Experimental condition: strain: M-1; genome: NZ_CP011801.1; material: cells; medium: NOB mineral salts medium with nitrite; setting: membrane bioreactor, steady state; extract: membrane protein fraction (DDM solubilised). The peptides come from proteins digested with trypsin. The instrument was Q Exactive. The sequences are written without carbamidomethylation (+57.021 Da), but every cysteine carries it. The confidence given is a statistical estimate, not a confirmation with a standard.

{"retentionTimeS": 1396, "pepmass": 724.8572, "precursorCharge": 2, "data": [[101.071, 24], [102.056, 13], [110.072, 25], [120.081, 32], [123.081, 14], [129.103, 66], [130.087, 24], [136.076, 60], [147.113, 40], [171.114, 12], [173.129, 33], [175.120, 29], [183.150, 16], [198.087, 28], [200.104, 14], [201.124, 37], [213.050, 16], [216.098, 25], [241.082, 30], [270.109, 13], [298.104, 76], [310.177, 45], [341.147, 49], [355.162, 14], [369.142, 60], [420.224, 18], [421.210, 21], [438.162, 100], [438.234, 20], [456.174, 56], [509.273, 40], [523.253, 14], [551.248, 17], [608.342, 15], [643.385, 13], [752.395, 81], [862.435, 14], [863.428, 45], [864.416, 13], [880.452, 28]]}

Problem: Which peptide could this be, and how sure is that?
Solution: (pyro)-QEGASLQGSVAQYK
Confidence: 0.99
Also possible: n/a

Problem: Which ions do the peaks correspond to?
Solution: 438.162 [b5-H2O], 752.395 [y7], 298.104 [b3], 129.103 [y1-H2O], 136.076 [immonium Y], 369.142 [b4], 456.174 [b5], 341.147 [a4], 863.428 [y8-NH3], 310.177 [y2], 147.113 [y1], 509.273 [y4], 201.124 [int SL], 173.129 [int SL-CO], 241.082 [b2], 880.452 [y8], 198.087 [int GAS-H2O], 216.098 [int GAS], 101.071 [immonium Q], 130.087 [y1-NH3], 421.210 [y3-NH3], 438.234 [y3], 420.224 [y3-H2O], 551.248 [b6-H2O], 608.342 [y5], 200.104 [int AQ], 270.109 [a3], 102.056 [immonium E], 171.114 [int VA]

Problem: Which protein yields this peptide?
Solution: Uncharacterized protein (NITMOv2_2039, A0A0K2GBX7), residues 117 to 130.

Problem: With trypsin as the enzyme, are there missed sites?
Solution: No, none.

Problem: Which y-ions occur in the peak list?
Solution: y1, y2, y3, y4, y5, y7 and y8.

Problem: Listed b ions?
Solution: b2, b3, b4 and b5.